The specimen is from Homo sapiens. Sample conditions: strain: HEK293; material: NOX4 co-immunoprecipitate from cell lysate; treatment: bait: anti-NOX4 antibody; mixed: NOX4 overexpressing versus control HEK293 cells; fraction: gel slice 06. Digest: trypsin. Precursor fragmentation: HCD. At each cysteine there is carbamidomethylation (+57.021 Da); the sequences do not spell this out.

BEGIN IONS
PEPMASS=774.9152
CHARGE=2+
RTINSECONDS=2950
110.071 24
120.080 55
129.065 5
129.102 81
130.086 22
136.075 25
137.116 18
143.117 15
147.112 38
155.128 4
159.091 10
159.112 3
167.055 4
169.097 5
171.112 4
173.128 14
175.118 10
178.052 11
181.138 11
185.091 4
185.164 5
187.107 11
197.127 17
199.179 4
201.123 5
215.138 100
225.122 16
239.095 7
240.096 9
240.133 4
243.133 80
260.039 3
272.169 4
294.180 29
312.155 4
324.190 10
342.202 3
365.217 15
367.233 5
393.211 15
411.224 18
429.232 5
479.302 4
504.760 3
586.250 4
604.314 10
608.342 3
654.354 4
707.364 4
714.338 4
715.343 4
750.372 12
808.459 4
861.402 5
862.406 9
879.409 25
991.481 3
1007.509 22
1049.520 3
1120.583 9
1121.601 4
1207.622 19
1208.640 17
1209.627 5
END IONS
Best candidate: ELVSLKQ(+0.98)EQQAFK - 95%
Modifications: deamidation on Q7
Elemental formula: C69H113N17O23
Error: -2.4 ppm
Protein match: Cytoskeleton-associated protein 4 (CKAP4, Q07065)
Protein positions: 327-339
Residues the ladder does not order: E1-L2, E8-Q10
Fragment ions: Imm-F = 120.080, y1-H2O = 129.102, y1-NH3 = 130.086, y1 = 147.112, internal-VS-CO = 159.112, internal-VS-H2O = 169.097, internal-SL-CO = 173.128, internal-VS = 187.107, internal-SL = 201.123, a2 = 215.138, b2-H2O = 225.122, b2 = 243.133, y2 = 294.180, b3-H2O = 324.190, b3 = 342.202, y3 = 365.217, b4-H2O = 411.224, b4 = 429.232, y10 2+ = 604.314, y6 = 750.372, y7-H2O = 861.402, y7 = 879.409, y8 = 1007.509, y9 = 1120.583, y10 = 1207.622